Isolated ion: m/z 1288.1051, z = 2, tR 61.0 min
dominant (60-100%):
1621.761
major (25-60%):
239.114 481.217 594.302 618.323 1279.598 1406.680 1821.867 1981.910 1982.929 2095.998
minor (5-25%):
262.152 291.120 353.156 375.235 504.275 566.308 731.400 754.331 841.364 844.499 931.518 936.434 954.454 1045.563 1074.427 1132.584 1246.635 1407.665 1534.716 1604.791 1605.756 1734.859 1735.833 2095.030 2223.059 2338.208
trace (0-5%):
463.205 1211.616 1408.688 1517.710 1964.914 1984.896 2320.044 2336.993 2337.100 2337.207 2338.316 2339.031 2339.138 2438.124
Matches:
1. HTNQLC[Carbamidomethyl]SISQC[Carbamidomethyl]NSNSLLNEISR	confident, 99%
PTMs: carbamidomethylation on C6 and carbamidomethylation on C11; Precursor error: +1.6 ppm; Backbone bonds with an ion: 20 of 21; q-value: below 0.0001
Annotation: 262.15: y2 +SR | 375.24: y3 +I | 504.28: y4 +E | 618.32: y5 +N | 731.40: y6 +L | 844.50: y7 +L | 931.52: y8 +S | 1045.56: y9 +N | 1132.58: y10 +S | 1246.64: y11 +N | 1406.68: y12 +C[Carbamidomethyl] | 1534.72: y13 +Q | 1621.76: y14 +S | 1734.86: y15 +I | 1821.87: y16 +S | 1981.91: y17 +C[Carbamidomethyl] | 2095.03: y18 +L | 2223.06: y19 +Q | 2337.10: y20 +N | 2438.12: y21 +T | 239.11: b2 +HT | 353.16: b3 +N | 481.22: b4 +Q | 594.30: b5 +L | 754.33: b6 +C[Carbamidomethyl] | 841.36: b7 +S | 954.45: b8 +I | 1517.71: y13-17 | 1964.91: y17-17 | 2320.04: y20-17 | 463.21: b4-18 | 936.43: b8-18 | 566.31: a5 | 1279.60: prec-17^2+ | 1982.93: y17 isotope

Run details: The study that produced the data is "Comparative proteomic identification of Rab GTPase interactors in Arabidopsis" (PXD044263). Origin (species): Arabidopsis thaliana. Sample details: strain: Col-0; material: roots; treatment: naphthyl acetic acid; dose: 5 µM; time: 3 days after treatment (17 days growth); medium: 0.3x Murashige and Skoog, 1% sucrose, liquid; extract: anti-GFP co-immunoprecipitation of crosslinked microsomes. The protein sample was treated with trypsin for digestion. What were the spectra measured on? Q Exactive.